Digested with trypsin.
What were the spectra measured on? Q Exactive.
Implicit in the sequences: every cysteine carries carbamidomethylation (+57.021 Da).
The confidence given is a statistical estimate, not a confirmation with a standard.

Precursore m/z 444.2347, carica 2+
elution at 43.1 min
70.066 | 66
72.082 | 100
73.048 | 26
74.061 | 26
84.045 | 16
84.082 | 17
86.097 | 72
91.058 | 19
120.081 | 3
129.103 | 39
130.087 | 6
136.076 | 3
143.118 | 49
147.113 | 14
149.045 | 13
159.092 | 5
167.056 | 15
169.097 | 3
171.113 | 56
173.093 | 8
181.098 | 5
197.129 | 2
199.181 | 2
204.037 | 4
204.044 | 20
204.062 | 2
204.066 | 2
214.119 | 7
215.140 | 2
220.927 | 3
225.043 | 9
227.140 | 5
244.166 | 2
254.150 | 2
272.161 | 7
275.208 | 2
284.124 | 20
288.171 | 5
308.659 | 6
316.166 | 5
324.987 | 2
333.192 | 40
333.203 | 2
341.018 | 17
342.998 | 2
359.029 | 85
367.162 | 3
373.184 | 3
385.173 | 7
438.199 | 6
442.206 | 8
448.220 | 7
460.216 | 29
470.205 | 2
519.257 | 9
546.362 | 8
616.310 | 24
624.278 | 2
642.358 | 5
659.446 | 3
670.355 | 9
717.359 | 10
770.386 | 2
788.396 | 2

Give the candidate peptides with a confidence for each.
VATPADWK
ID confidence: high
Other possibilities: none in contention

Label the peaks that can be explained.
72.082 imm. V
70.066 imm. P
171.113 b2
143.118 a2
333.192 y2
129.103 y1-18
74.061 imm. T
616.310 y5
284.124 int. PAD
84.082 imm. K-17
147.113 y1
717.359 y6
519.257 y4
173.093 int. AT
448.220 y3
385.173 int. TPAD
272.161 b3
308.659 y5^2
130.087 y1-17
159.092 imm. W
316.166 y2-17
169.097 int. PA
254.150 b3-18
470.205 int. PADW
770.386 y7-18
244.166 a3
788.396 y7
Probably mixed in: RTDSPLLTGLKK, 3+, precursor 443.60. Ions: y2 275.208, b3 373.184, b4 460.216, y5 546.362, y6 659.446, b6 670.355